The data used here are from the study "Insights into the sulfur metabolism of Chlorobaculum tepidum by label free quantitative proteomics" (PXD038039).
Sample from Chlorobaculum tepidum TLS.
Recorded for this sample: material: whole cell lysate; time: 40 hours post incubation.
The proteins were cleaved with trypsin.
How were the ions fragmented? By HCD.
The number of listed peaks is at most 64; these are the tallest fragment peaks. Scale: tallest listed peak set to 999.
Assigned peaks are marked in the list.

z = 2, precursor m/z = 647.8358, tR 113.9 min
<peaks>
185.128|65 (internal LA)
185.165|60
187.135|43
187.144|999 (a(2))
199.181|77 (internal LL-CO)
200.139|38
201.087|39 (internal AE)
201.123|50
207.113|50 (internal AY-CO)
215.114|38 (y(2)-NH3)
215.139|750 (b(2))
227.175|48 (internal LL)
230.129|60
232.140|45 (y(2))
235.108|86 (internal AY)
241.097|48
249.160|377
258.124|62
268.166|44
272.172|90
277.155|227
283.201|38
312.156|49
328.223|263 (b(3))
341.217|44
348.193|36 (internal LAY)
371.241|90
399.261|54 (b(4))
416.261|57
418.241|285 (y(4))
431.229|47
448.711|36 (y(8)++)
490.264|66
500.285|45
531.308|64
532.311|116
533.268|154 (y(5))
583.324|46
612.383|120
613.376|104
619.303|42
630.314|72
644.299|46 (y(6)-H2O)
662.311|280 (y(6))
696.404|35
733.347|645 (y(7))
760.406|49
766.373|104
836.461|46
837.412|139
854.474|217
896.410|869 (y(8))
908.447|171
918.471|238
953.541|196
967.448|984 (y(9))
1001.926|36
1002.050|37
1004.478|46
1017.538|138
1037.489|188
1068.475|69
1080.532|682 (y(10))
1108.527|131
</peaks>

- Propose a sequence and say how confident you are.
  TLLAYAEDSVGR (99%)
Likely also present: WAEAAFESLDR, charge 2, m/z 647.81; its peaks: b(2) 258.124, y(4) 490.264, y(5) 619.303, y(6) 766.373, y(7) 837.412, y(8) 908.447, y(9) 1037.489, y(10) 1108.527